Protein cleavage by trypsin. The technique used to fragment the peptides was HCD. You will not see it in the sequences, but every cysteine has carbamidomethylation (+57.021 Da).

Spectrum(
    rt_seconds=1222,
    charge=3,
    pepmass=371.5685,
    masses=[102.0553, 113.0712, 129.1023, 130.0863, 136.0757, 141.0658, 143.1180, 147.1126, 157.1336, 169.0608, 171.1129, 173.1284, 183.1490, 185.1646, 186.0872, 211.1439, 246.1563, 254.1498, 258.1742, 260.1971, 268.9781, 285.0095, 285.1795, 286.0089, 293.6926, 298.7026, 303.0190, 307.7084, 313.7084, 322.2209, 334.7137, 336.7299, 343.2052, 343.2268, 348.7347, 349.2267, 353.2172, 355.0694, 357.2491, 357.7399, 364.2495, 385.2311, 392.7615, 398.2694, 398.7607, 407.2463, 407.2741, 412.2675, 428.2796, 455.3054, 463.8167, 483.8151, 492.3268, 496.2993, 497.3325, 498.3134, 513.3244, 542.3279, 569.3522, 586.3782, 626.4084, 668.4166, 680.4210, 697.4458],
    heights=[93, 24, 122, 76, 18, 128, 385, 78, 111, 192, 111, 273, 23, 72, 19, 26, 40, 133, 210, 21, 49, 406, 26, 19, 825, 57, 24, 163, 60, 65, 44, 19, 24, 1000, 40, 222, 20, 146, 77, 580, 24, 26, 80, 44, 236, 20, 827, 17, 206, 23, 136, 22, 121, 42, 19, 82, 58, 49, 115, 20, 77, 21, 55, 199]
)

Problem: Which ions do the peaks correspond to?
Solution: 102.0553 = a1 | 129.1023 = y1-18 | 130.0863 = y1-17 | 147.1126 = y1 | 169.0608 = b2-18 | 313.7084 = y5-17^2 | 322.2209 = y5^2 | 349.2267 = y6-17^2 | 357.7399 = y6^2 | 398.7607 = y7-17^2 | 407.2741 = y7^2 | 455.3054 = y8-17^2 | 463.8167 = y8^2 | 483.8151 = y9-17^2 | 492.3268 = y9^2 | 497.3325 = int ALRR | 513.3244 = y4-17 | 626.4084 = y5-17 | 697.4458 = y6-17

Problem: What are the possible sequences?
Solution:
1) EGIVALRRAK	secure

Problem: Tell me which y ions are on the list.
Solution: y1, y5, y6, y7, y8 and y9.